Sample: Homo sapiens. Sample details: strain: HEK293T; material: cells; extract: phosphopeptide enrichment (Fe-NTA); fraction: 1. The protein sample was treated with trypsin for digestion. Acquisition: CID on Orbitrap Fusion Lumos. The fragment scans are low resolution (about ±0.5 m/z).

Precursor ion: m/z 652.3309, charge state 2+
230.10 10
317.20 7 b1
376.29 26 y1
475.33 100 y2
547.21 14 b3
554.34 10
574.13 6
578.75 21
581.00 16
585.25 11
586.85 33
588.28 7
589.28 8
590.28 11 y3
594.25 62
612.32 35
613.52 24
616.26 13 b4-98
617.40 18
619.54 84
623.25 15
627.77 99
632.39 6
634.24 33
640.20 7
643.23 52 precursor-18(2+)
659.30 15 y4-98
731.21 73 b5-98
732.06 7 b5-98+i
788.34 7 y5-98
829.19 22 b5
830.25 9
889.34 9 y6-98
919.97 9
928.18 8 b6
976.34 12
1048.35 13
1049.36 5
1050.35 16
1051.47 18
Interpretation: (+229.16)-STES(+79.97)DVK(+229.16)
Match probability: 98%
Modifications: a TMT 6/10/11-plex tag on the N-terminus, phosphorylation on S4 and a TMT 6/10/11-plex tag on K7
Monoisotopic mass: 1302.6474 Da
Share of listed intensity explained: 38%
Species: Homo sapiens
Order not fixed by the main ion series: T2-E3